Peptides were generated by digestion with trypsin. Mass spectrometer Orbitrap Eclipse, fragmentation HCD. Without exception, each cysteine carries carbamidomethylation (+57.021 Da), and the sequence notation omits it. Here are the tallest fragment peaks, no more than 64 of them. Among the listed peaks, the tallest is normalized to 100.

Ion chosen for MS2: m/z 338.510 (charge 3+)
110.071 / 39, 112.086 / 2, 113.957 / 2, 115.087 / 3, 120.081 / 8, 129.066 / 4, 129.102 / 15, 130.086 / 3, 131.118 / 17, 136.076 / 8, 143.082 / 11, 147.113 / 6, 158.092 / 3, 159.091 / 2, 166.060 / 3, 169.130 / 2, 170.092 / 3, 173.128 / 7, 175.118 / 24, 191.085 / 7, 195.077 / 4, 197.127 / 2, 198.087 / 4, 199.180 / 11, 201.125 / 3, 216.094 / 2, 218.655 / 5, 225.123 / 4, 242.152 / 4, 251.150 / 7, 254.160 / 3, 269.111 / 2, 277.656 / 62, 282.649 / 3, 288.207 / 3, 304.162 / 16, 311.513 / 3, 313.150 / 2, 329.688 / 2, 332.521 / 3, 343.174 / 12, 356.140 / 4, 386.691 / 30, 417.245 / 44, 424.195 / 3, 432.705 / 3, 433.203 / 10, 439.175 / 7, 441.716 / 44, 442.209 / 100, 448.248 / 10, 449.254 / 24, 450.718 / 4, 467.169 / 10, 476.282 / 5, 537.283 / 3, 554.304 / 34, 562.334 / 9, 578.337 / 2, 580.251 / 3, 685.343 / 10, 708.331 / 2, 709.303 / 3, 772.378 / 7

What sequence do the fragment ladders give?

The precursor is at m/z 338.510, its charge is 3+, and its neutral mass is 1012.508 Da.

Stepping through the y ions from the C-terminus, beginning from water plus a proton (19.018):
y1 175.118: +156.100 = R
y2 304.162: +129.044 = E
y3 417.245: +113.083 = L/I
y4 554.304: +137.059 = H
y5 685.343: +131.039 = M
y6 772.378: +87.035 = S
From the end of the y ladder to the whole peptide (MH+): 241.14 = a mass that would fit L/I + Q

Result: <241.14>SMHLER, incomplete where a mass is shown. Each L may be isoleucine.

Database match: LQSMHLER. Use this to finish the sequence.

241.14: LQ, 241.143 by calculation
The whole peptide comes to 1012.512 Da, against 1012.508 measured.

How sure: 0.99
Fragment assignments: 442.21 b4-H2O+ | 277.66 y4++ | 417.25 y3+ | 441.72 y7-H2O++ | 110.07 imm. H | 554.30 y4+ | 386.69 y6++ | 175.12 y1+ | 304.16 y2+ | 343.17 y5++ | 685.34 y5+ | 772.38 y6+ | 251.15 int. HL | 225.12 b2-NH3+ | 242.15 b2+ | 450.72 y7++ | 356.14 int. SMH | 580.25 b5-NH3+ | 158.09 y1-NH3+ | 537.28 y4-NH3+ | 112.09 imm. R-NH3